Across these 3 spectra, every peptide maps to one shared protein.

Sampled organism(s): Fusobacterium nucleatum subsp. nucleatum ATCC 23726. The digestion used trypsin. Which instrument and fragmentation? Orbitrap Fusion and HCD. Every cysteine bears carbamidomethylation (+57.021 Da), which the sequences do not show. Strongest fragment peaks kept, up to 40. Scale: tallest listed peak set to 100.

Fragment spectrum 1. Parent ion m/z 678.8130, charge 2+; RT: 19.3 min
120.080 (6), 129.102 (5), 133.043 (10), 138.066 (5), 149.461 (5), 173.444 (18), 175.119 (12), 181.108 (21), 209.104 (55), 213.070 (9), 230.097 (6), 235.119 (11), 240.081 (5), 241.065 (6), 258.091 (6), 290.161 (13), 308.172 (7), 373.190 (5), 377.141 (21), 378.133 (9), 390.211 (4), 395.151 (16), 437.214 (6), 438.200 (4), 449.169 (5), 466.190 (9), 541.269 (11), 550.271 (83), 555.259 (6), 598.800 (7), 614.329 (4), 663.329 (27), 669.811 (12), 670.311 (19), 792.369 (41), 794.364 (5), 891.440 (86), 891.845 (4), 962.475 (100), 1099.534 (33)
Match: CPHAVELCSQR
Chance of being right: 99%
Ions assigned: 962.475 [y8], 891.440 [y7], 550.271 [y9^2+], 209.104 [int(HA)], 792.369 [y6], 1099.534 [y9], 663.329 [y5], 181.108 [int(HA-28)], 377.141 [b3-18], 670.311 [p-18^2+ M+1], 395.151 [b3], 669.811 [p-18^2+], 175.119 [y1], 235.119 [int(PH)], 541.269 [y9-18^2+], 133.043 [a1], 466.190 [b4], 308.172 [int(HAV)], 598.800 [y10^2+], 230.097 [a2], 437.214 [y7-18^2+], 258.091 [b2], 240.081 [b2-18], 390.211 [y3]

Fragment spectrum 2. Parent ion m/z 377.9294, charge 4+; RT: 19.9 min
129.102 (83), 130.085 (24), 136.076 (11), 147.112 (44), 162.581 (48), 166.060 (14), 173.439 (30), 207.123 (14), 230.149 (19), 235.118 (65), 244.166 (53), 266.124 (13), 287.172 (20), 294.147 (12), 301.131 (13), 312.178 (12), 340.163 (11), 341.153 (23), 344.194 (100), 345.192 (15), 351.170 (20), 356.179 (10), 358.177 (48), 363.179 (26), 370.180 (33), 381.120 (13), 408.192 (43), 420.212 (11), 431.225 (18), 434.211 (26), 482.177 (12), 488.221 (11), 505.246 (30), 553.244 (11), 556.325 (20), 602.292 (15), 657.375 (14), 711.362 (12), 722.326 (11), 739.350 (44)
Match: KNDFPHQFSGGM[Oxidation]K
Chance of being right: 99%
Ions assigned: 344.194 [y4-64], 129.102 [y1-18], 358.177 [b3], 147.112 [y1], 739.350 [b6], 408.192 [y4], 370.180 [b6^2+], 505.246 [b4], 363.179 [int(PHQ)], 434.211 [b7^2+], 130.085 [y1-17], 287.172 [y3-64], 351.170 [y3], 230.149 [y2-64], 431.225 [y5-64], 602.292 [b5], 294.147 [y2], 711.362 [a6], 340.163 [b3-18], 722.326 [b6-17], 488.221 [b4-17]

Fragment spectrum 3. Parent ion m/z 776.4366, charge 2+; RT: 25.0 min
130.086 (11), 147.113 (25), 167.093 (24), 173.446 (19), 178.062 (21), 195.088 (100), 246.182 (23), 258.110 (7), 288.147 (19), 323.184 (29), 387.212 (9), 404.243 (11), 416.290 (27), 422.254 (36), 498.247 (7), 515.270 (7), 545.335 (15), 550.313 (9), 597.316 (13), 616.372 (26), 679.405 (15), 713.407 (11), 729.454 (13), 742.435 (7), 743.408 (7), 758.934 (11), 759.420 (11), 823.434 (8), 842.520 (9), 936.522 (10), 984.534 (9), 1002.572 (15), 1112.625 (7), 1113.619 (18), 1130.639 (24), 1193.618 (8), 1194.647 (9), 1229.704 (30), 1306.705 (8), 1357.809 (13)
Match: GHKVQCLIAEGLVK
Chance of being right: 99%
Ions assigned: 195.088 [b2], 422.254 [b4], 1229.704 [y11], 323.184 [b3], 416.290 [y4], 616.372 [y6], 147.113 [y1], 167.093 [a2], 1130.639 [y10], 246.182 [y2], 1113.619 [y10-17], 1002.572 [y9], 545.335 [y5], 679.405 [y12^2+], 1357.809 [y12], 597.316 [b11^2+], 729.454 [y7], 130.086 [y1-17], 404.243 [b4-18], 936.522 [b8], 387.212 [int(CLI)], 550.313 [b5], 823.434 [b7], 1306.705 [b12], 1193.618 [b11], 515.270 [int(QCLI)], 1112.625 [y10-18], 258.110 [int(AEG)]

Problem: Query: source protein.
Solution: ABC transporter, ATP-binding protein (oppD2, D5RBV0).

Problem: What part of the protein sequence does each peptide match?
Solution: KNDFPHQFSGGMK (149-161), CPHAVELCSQR (292-302), GHKVQCLIAEGLVK (312-325).

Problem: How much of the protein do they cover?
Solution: 11%, that is 38 of 335 residues.